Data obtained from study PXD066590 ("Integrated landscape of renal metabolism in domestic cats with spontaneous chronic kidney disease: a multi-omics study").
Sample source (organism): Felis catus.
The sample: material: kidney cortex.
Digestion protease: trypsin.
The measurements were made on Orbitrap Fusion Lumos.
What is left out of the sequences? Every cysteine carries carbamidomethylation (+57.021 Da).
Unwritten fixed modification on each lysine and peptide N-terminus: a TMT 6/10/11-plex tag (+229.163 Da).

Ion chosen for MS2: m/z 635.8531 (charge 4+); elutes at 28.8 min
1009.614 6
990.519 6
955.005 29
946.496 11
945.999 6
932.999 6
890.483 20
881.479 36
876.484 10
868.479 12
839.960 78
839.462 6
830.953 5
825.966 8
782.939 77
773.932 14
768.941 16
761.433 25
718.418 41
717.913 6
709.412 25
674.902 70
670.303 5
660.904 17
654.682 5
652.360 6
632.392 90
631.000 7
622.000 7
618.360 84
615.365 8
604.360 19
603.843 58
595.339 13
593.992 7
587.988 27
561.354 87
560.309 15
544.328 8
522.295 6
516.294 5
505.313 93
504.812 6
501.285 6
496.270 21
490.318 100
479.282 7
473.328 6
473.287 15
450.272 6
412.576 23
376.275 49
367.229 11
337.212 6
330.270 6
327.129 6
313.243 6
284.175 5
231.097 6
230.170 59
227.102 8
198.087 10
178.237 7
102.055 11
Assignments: imm E 102.06, PE internal 227.10, tag ion 230.17, TE internal 231.10, b5(3+) 337.21, b1 367.23, y1 376.28, b7(3+) 412.58, b8(3+) 450.27, y2-NH3 473.29, b9(3+) 479.28, y2 490.32, b2 496.27, b5(2+) 505.31, b10(3+) 522.30, y3-NH3 544.33, b11(3+) 560.31, y3 561.35, b12(3+) 593.99, b3 595.34, y4-NH3 615.37, b7(2+) 618.36, y4 632.39, b4 652.36, PEISEN internal 670.30, b8(2+) 674.90, b9-H2O(2+) 709.41, b9(2+) 718.42, y5 761.43, b10-H2O(2+) 773.93, b10(2+) 782.94, b11-H2O(2+) 830.95, b11(2+) 839.96, b12-H2O(2+) 881.48, b12(2+) 890.48, b13-H2O(2+) 946.00, b13-NH3(2+) 946.50, b13(2+) 955.01, b14(2+) 990.52, b5 1009.61
Suggested sequence: HEVGKPEISENTEAANK (99%)
PTMs: only the fixed ones | Chemical formula: C101[13C]12H185N26[15N]3O36 | Calculated monoisotopic mass: 2539.3851 Da | Share of listed intensity explained: 82% | Backbone bonds with an ion: 15 of 16 | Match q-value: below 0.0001 | Stretches of unproven order: P6-E7